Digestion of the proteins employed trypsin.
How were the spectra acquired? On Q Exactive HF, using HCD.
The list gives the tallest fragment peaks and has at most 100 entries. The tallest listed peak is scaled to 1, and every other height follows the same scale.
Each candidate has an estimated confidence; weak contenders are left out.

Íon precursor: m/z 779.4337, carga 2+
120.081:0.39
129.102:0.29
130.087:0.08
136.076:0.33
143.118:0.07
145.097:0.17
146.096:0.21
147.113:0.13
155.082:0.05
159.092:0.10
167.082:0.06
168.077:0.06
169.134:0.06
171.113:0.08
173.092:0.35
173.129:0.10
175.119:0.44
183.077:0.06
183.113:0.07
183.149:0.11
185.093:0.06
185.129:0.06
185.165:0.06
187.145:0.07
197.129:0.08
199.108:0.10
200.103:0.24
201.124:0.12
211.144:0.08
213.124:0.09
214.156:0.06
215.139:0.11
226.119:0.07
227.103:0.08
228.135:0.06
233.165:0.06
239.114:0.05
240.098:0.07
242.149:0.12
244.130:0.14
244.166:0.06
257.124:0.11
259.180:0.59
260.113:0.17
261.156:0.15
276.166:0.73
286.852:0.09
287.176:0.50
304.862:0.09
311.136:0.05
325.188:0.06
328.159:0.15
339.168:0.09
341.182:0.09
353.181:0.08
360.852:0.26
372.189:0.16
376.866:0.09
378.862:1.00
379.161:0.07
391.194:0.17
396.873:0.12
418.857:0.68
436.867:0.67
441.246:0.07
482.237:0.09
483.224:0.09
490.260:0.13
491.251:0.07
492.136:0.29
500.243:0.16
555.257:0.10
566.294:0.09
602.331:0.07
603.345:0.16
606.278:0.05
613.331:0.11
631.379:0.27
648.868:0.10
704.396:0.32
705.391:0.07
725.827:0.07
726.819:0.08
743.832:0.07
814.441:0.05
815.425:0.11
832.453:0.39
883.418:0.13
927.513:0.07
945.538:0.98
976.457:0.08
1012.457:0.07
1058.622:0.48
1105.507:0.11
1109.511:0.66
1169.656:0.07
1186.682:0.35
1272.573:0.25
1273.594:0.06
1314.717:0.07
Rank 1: TAAQQILQTIVDTR (confidence 0.99)
Elemental formula: C66H116N20O23; Calculated mass: 1556.8522 Da; Measured neutral mass: 1556.853 Da; Order not shown by the fragments: T1-A2
Annotated peaks:
175.119  y1
276.166  y2
391.194  y3
490.260  y4
603.345  y5
704.396  y6
832.453  y7
945.538  y8
1058.622  y9
1186.682  y10
173.092  b2
244.130  b3
372.189  b4
500.243  b5
613.331  b6
814.441  y7-H2O
815.425  y7-NH3
1169.656  y10-NH3
648.868  y11-H2O++
155.082  b2-H2O
226.119  b3-H2O
482.237  b5-H2O
483.224  b5-NH3
145.097  a2
328.159  int(AQQ)
441.246  int(AQQI)